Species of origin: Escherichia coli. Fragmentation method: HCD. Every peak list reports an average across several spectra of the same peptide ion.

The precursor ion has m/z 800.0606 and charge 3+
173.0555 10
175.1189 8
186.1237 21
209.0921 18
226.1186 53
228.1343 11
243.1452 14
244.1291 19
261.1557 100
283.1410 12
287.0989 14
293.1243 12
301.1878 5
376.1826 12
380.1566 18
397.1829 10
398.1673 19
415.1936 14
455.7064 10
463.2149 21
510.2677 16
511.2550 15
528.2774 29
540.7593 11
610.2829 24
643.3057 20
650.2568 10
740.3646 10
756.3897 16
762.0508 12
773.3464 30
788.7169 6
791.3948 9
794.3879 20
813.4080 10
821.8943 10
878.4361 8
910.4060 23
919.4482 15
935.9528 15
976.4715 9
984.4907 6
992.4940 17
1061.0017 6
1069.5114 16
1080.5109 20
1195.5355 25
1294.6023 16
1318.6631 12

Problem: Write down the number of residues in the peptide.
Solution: 21 residues in total.

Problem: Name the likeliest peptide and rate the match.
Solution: DGNKLDLYGKVDGLHYFSDNK
Assignment confidence: very high, 99%
Competing matches: -

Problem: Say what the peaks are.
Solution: 261.1557 is y2+ | 773.3464 is y6+ | 528.2774 is b5+ | 1195.5355 is y10+ | 610.2829 is y5+ | 910.4060 is y7+ | 186.1237 is internal-GK | 463.2149 is y4+ | 1080.5109 is y9+ | 794.3879 is precursor-NH3+++ | 643.3057 is b6+ | 244.1291 is y2-NH3+ | 398.1673 is b4-NH3+ | 992.4940 is y17++ | 510.2677 is b5-H2O+ | 1294.6023 is y11+ | 756.3897 is b7+ | 1069.5114 is b19++ | 935.9528 is y16++ | 511.2550 is b5-NH3+ | 919.4482 is b8+ | 243.1452 is y2-H2O+ | 287.0989 is b3+ | 415.1936 is b4+ | 1318.6631 is b12+ | 376.1826 is y3+ | 540.7593 is y9++ | 397.1829 is b4-H2O+ | 821.8943 is y14++ | 455.7064 is y7++ | 173.0555 is b2+ | 740.3646 is y13++ | 976.4715 is b9+ | 878.4361 is y15++ | 1061.0017 is b19-NH3++